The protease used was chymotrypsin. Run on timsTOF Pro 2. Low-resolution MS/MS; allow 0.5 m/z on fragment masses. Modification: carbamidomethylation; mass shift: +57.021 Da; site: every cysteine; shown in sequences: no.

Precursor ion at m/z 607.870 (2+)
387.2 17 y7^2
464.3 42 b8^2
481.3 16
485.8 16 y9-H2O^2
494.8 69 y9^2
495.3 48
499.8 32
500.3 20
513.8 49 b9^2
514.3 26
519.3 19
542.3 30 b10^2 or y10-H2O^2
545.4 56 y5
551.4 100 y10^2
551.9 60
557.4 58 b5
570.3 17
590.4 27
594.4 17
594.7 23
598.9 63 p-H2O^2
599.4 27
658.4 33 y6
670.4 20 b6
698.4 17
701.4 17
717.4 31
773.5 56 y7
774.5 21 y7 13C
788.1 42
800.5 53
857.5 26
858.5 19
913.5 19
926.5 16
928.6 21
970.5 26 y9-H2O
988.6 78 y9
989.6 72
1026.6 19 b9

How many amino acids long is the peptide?
11 amino acid residues.

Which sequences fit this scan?
1. LLSKDIKEVGL	near certain

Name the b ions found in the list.
b5, b6, b8 and b9.